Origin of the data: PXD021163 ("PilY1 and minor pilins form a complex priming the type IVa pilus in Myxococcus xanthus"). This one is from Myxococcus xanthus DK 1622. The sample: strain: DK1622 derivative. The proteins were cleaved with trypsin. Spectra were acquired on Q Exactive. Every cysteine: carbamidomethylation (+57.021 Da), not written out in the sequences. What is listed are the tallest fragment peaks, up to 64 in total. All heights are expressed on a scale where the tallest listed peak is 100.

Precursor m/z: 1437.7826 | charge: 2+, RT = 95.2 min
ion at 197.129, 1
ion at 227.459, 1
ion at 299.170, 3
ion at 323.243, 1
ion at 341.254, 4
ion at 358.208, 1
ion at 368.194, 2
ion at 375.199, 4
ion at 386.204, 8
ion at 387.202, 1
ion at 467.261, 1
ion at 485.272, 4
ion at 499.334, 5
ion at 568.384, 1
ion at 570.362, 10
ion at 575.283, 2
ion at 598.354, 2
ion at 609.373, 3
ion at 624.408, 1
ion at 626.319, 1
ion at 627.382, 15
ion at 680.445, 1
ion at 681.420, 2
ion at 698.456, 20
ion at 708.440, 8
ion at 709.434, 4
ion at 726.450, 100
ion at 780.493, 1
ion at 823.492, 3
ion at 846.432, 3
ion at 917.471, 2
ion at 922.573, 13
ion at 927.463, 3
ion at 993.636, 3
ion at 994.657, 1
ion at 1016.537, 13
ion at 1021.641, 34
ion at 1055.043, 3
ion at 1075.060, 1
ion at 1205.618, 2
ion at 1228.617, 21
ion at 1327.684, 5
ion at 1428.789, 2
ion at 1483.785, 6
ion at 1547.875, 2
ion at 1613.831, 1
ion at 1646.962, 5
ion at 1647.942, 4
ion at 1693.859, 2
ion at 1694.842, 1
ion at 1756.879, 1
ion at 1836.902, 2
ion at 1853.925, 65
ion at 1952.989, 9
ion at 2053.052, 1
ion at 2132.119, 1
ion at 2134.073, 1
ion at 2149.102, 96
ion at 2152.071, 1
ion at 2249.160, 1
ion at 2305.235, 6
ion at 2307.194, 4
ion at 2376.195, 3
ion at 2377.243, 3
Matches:
1. KLVSAAGVPVVPGSEGVVPDVASALAEAER, 99%
Error: +0.3 ppm
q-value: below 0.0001
Observed mass: 2873.551 Da
Residues the ladder does not order: K1-V3, S4-A6, P9-V10, G13-E15, G16-V17, P19-D20, S23-L25, A26-E27, A28-R30
Fragment annotation: 197.129 [int. VP], 299.170 [int. AAGV], 323.243 [b3-H2O], 341.254 [b3], 375.199 [y3], 570.362 [b6], 575.283 [y5], 609.373 [b7-H2O], 627.382 [b7], 698.456 [a8], 708.440 [b8-H2O], 709.434 [b8-NH3], 726.450 [b8], 846.432 [y8], 917.471 [y9], 922.573 [b10], 927.463 [y19²⁺], 1016.537 [y10], 1021.641 [b11], 1075.060 [y22²⁺], 1228.617 [y12], 1327.684 [y13], 1428.789 [prec-H2O²⁺], 1483.785 [y15], 1547.875 [b17], 1646.962 [b18], 1756.879 [y18], 1836.902 [y19-NH3], 1853.925 [y19], 1952.989 [y20], 2149.102 [y22]